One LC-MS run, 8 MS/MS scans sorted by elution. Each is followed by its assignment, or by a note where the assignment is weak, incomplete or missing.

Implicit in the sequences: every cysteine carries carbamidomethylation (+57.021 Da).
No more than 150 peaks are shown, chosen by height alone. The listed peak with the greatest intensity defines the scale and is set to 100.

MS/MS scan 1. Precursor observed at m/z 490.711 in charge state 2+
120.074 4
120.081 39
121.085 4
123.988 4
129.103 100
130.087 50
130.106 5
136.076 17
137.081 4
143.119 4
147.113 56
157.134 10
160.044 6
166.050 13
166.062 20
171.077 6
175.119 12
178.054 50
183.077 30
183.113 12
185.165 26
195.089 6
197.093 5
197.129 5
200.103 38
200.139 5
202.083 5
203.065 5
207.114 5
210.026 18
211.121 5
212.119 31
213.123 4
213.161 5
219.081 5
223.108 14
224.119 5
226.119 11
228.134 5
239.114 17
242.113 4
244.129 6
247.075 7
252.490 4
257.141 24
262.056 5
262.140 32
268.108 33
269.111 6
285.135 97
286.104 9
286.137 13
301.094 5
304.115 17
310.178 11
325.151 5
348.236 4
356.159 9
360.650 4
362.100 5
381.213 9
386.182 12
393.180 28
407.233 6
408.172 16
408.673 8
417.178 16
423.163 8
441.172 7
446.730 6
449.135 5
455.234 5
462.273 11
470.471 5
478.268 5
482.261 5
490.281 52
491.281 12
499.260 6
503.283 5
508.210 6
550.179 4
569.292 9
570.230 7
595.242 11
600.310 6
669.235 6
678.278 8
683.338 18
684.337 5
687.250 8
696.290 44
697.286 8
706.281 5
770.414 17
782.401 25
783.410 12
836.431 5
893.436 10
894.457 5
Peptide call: FHTSDMDK (prob. 0.99)
PTMs: none | Theoretical neutral mass: 979.4069 Da
Assigned peaks: 120.081 imm. F, 121.085 imm. F isotope, 129.103 y1-H2O, 130.087 y1-NH3, 130.106 y1-H2O isotope, 147.113 y1, 244.129 y2-H2O, 257.141 a2, 262.140 y2, 285.135 b2, 286.104 int TSD-H2O, 286.137 b2 isotope, 304.115 int TSD, 362.100 int DMD, 386.182 b3, 393.180 y3, 408.172 y7-H2O++, 408.673 y7-H2O++ isotope, 417.178 y7++, 441.172 int HTSD, 449.135 int SDMD, 508.210 y4, 570.230 b5-H2O, 595.242 y5, 678.278 y6-H2O, 696.290 y6

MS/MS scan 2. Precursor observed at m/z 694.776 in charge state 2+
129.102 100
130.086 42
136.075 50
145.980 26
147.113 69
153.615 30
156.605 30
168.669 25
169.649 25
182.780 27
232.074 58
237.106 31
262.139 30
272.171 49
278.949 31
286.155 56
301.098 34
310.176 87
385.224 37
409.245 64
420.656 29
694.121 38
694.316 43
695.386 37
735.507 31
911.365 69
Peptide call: unassigned

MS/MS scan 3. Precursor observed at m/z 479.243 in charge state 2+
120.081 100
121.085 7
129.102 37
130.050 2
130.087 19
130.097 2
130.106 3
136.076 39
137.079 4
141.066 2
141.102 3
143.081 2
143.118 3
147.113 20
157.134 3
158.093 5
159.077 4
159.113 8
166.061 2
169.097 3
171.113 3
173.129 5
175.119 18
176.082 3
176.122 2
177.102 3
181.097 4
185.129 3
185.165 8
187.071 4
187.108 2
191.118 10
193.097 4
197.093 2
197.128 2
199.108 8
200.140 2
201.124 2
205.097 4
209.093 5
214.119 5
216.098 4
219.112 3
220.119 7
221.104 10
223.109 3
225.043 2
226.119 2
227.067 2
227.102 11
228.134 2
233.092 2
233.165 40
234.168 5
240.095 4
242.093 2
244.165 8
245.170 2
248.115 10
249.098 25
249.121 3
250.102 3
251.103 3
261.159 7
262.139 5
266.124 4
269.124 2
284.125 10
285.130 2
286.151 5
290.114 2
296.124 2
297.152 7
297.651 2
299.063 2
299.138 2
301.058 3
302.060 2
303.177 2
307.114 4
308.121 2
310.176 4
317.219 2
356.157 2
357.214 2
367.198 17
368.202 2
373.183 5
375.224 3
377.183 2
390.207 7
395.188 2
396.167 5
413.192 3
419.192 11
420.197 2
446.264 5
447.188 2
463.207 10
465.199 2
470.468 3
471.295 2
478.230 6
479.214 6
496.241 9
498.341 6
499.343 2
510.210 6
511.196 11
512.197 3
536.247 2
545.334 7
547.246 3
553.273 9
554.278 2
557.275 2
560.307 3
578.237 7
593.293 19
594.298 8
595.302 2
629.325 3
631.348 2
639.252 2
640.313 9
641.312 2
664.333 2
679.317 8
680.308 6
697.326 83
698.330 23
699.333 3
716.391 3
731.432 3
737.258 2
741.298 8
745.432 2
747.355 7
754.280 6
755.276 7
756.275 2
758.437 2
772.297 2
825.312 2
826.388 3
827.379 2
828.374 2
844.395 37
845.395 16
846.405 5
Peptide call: IFGSYSQR (prob. 0.95)
PTMs: none | Theoretical neutral mass: 956.4716 Da
Assigned peaks: 120.081 imm. F, 121.085 imm. F isotope, 136.076 imm. Y, 137.079 imm. Y isotope, 158.093 y1-NH3, 175.119 y1, 176.122 y1 isotope, 177.102 int FG-CO, 205.097 int FG, 216.098 int SQ, 223.109 int SY-CO, 233.092 int SY-H2O, 233.165 a2, 234.168 a2 isotope, 251.103 int SY, 261.159 b2, 286.151 y2-NH3, 303.177 y2, 373.183 y3-NH3, 390.207 y3, 536.247 y4-NH3, 553.273 y4, 554.278 y4 isotope, 679.317 y6-H2O, 697.326 y6, 698.330 y6 isotope, 699.333 y6 2nd isotope, 826.388 y7-H2O, 844.395 y7, 845.395 y7 isotope, 846.405 y7 2nd isotope

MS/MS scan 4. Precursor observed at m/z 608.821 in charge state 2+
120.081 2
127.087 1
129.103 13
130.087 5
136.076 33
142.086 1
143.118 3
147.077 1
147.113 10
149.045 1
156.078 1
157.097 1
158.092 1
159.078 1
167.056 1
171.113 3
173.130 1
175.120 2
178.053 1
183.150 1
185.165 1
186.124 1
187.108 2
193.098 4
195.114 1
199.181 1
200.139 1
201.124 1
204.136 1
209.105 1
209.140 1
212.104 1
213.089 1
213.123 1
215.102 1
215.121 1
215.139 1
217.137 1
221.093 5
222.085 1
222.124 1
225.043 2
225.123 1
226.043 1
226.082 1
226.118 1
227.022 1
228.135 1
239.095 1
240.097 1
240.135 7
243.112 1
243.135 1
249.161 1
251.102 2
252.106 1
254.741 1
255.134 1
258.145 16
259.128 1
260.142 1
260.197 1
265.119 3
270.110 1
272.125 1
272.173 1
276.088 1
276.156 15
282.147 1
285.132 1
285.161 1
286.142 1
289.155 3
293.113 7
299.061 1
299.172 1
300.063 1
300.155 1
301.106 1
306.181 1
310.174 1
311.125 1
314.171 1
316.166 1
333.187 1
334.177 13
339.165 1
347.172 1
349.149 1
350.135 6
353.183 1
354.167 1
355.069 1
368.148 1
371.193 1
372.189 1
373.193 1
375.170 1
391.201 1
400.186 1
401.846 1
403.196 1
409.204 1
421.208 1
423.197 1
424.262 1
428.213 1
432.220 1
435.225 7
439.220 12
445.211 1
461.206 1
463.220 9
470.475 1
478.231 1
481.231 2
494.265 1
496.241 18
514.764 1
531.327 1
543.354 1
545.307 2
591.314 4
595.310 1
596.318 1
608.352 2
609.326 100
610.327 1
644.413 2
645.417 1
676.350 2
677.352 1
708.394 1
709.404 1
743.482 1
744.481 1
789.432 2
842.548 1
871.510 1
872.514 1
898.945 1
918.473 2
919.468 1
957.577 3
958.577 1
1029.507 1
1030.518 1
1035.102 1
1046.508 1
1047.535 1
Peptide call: AVQEIMLQER (prob. 0.80); else anything else (prob. 0.20)
Assigned peaks: 143.118 a2, 158.092 y1-NH3, 171.113 b2, 175.120 y1, 282.147 b3-NH3, 299.172 b3, 428.213 b4, 432.220 y3, 514.764 y8-H2O++, 545.307 y4, 676.350 y5, 677.352 y5 isotope, 789.432 y6, 918.473 y7, 1029.507 y8-NH3, 1030.518 y8-NH3 isotope

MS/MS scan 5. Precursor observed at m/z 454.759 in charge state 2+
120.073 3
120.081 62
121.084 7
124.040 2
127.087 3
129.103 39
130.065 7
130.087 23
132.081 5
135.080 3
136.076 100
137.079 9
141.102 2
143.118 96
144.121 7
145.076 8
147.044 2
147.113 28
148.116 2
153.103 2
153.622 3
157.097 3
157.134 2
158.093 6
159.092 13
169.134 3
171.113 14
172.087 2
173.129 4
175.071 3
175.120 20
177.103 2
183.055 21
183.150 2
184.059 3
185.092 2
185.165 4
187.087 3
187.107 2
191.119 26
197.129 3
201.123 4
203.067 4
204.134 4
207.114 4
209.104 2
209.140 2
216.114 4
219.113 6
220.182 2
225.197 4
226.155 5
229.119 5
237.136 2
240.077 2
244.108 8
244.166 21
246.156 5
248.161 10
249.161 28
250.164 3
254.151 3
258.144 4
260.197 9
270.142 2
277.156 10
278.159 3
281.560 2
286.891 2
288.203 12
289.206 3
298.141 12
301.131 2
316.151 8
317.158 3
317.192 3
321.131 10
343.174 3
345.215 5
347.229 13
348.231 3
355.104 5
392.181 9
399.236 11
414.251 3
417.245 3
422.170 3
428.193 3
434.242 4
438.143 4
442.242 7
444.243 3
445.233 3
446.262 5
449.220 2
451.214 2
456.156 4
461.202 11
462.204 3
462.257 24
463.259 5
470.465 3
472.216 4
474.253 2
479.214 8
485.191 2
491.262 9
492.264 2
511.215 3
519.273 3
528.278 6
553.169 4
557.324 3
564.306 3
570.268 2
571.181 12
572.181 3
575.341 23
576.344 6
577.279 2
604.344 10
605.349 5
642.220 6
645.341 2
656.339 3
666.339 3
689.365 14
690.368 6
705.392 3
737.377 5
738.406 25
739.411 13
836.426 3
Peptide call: GLYIDSIK (prob. 0.95)
PTMs: none | Theoretical neutral mass: 907.5015 Da
Assigned peaks: 129.103 y1-H2O, 130.087 y1-NH3, 136.076 imm. Y, 137.079 imm. Y isotope, 143.118 a2, 144.121 a2 isotope, 147.113 y1, 148.116 y1 isotope, 153.103 b2-H2O, 171.113 b2, 260.197 y2, 298.141 int IDS-H2O, 316.151 int IDS, 347.229 y3, 348.231 y3 isotope, 392.181 int YID, 417.245 y7-H2O++, 444.243 y4-H2O, 445.233 y4-NH3, 462.257 y4, 463.259 y4 isotope, 479.214 int YIDS, 575.341 y5, 576.344 y5 isotope, 738.406 y6, 739.411 y6 isotope

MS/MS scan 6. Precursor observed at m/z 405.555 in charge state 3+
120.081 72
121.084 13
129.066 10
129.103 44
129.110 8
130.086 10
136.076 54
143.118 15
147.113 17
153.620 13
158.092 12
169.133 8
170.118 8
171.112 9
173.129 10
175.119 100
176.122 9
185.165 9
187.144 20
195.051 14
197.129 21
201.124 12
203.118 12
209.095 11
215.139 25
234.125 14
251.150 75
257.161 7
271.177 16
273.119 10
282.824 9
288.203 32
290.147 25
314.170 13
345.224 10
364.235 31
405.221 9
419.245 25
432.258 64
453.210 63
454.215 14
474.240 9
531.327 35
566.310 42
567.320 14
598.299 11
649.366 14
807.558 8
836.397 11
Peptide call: LHIIGDIYDR (prob. 0.95)
PTMs: none | Theoretical neutral mass: 1213.6455 Da
Assigned peaks: 136.076 imm. Y, 158.092 y1-NH3, 175.119 y1, 176.122 y1 isotope, 251.150 b2, 273.119 y2-NH3, 290.147 y2, 364.235 b3, 453.210 y3, 454.215 y3 isotope, 649.366 b6

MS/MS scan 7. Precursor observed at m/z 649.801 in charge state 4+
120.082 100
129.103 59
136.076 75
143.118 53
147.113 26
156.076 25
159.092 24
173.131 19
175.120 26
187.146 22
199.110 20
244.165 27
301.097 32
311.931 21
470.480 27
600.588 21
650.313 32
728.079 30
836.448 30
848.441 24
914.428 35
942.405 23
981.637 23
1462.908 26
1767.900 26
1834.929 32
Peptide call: none found

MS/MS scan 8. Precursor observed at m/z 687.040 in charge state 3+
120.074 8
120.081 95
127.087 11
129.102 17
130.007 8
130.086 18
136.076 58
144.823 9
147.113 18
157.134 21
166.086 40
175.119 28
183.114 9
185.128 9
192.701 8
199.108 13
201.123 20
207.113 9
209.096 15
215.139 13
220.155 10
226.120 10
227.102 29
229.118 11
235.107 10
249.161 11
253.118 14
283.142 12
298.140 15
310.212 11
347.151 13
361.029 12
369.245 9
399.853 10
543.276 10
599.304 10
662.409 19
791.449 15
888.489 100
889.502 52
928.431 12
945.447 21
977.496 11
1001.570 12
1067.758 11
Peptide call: LDKGESLDSILPEAFAVVR (prob. 0.90)
PTMs: none | Theoretical neutral mass: 2058.0997 Da
Assigned peaks: 120.081 imm. F, 175.119 y1, 199.108 b4-NH3++, 201.123 a2, 227.102 int PE, 229.118 b2, 298.140 int PEA, 543.276 b5, 662.409 y6, 791.449 y7, 888.489 y8, 928.431 b9-NH3, 945.447 b9, 1001.570 y9

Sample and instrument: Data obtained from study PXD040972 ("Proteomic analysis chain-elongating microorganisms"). A chain-elongating enrichment culture dominated by Clostridium kluyveri was grown in batch bioreactors with ethanol as the only substrate (or with added acetate or butyrate) to test whether the catabolic stoichiometry shifts, for example to direct ethanol-to-hexanoate conversion. Whole-cell shotgun proteomics compared biomass from the inoculum with samples taken at the start of later metabolic phases of the ethanol-only batch, each injected in technical replicate. The protease used was trypsin. Fragmentation: HCD; instrument: Q Exactive.